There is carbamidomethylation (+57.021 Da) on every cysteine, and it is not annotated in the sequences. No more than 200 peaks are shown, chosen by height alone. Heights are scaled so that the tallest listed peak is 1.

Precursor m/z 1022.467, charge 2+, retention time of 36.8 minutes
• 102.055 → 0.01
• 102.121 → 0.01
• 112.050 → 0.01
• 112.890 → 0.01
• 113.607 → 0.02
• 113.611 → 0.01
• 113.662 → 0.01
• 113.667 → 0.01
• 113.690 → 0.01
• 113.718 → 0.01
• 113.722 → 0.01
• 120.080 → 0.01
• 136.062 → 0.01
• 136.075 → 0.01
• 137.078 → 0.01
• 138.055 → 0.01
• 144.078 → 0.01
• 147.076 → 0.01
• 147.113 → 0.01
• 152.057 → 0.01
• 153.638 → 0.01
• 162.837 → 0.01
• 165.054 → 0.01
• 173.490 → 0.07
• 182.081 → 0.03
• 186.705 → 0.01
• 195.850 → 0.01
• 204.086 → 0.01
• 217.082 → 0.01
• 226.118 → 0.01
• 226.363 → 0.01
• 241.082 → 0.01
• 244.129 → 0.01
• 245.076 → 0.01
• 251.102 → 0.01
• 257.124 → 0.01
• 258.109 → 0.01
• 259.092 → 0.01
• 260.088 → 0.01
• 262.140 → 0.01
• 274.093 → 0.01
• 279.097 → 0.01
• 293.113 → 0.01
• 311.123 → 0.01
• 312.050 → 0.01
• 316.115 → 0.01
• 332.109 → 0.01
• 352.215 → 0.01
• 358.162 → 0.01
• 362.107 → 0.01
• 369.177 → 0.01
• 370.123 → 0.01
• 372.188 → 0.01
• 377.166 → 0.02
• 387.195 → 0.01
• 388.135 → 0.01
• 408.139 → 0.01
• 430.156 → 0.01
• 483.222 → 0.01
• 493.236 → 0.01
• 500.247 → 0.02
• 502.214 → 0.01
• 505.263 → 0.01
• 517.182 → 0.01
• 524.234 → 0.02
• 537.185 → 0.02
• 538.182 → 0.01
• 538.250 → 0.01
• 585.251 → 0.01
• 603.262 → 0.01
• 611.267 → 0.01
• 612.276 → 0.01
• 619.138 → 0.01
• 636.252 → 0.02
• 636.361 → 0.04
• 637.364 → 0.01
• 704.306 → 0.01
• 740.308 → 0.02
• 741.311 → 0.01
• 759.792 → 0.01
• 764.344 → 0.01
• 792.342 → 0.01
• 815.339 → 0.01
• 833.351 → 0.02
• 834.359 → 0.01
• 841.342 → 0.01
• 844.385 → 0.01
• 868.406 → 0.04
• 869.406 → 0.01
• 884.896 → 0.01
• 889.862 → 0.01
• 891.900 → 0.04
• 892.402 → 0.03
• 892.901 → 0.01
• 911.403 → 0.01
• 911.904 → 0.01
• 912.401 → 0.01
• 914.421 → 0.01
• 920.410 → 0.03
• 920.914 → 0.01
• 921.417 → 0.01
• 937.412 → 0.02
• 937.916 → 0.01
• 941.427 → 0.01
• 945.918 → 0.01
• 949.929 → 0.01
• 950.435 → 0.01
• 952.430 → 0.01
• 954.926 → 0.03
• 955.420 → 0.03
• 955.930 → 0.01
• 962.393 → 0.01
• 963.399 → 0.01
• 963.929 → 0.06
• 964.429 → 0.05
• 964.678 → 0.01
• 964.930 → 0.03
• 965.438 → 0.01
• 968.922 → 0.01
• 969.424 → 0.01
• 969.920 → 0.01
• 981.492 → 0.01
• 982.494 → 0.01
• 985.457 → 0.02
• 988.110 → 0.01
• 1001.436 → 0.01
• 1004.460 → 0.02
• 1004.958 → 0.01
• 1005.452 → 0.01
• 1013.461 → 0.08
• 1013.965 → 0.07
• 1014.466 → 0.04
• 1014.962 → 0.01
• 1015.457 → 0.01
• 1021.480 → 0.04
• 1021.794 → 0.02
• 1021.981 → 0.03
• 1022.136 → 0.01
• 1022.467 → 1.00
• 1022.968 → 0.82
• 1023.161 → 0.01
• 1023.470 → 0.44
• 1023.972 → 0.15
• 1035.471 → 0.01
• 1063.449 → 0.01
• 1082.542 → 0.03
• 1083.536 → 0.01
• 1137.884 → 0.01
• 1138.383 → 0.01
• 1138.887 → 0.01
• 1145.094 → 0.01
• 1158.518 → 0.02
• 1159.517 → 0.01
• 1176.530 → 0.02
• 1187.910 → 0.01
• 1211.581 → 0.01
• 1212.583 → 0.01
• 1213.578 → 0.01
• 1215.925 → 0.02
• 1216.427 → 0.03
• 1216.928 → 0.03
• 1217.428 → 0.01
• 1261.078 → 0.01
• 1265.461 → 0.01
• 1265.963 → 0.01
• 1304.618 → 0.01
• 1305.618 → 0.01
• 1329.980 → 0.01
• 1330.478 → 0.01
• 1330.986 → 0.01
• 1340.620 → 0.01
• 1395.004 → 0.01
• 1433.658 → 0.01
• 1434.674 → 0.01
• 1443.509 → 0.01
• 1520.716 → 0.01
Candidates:
  GLSEDTTEETLKESFDGSV, secure
Calculated mass: 2042.9168 Da
Cleavages seen: 15 of 18
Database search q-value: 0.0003
Source protein: Nucleolin (NCL, P19338)
Position in protein: 578-596
Protein's organism: Homo sapiens
Measured neutral mass: 2042.919 Da
Peak labels: imm(E) at 102.055, imm(F) at 120.080, internal-SE at 217.082, internal-EE-H2O at 241.082, y3-H2O at 244.129, internal-ED at 245.076, internal-EE at 259.092, internal-DGS at 260.088, y3 at 262.140, internal-SED at 332.109, b4-H2O at 369.177, y4 at 377.166, b5 at 502.214, y5 at 524.234, b6-H2O at 585.251, b6 at 603.262, y6 at 611.267, b7 at 704.306, y7 at 740.308, y7 13C at 741.311, b8-H2O at 815.339, b8 at 833.351, b8 13C at 834.359, y8 at 868.406, y8 13C at 869.406, y16-H2O 2+ at 884.896, b16 2+ at 891.900, b16 2+ 13C at 892.402, b16 2+ 13C2 at 892.901, b17-H2O 2+ at 911.403, b17-H2O 2+ 13C at 911.904, b17-H2O 2+ 13C2 at 912.401, b17 2+ at 920.410, b17 2+ 13C at 920.914, b17 2+ 13C2 at 921.417, y17 2+ at 937.412, y17 2+ 13C at 937.916, b18-H2O 2+ at 954.926, b18-H2O 2+ 13C at 955.420, b18-H2O 2+ 13C2 at 955.930, b9 at 962.393, b9 13C at 963.399, b18 2+ at 963.929, b18 2+ 13C at 964.429, b18 2+ 13C2 at 964.930, b18 2+ 13C3 at 965.438, y9 at 981.492, y9 13C at 982.494, p-H2O 2+ at 1013.461, p-H2O 2+ 13C at 1013.965, p-H2O 2+ 13C2 at 1014.466, p-H2O 2+ 13C3 at 1014.962, p 2+ at 1022.467, p 2+ 13C at 1022.968, p 2+ 13C2 at 1023.470, p 2+ 13C3 at 1023.972, b10 at 1063.449, y10 at 1082.542, y10 13C at 1083.536, b11-H2O at 1158.518, b11-H2O 13C at 1159.517, b11 at 1176.530, y11 at 1211.581, y11 13C at 1212.583, y11 13C2 at 1213.578, b12 at 1304.618, b12 13C at 1305.618, y12 at 1340.620, b13 at 1433.658

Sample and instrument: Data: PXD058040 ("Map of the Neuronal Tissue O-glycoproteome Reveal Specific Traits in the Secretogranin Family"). In terms of species, the sample is from Homo sapiens. Sample details: strain: SH-SY5Y; material: conditioned culture medium (secretome); genotype: wild type; medium: serum-free RPMI. Proteins were digested with trypsin. Mass spectrometer: Orbitrap Fusion. Fragmentation method: HCD.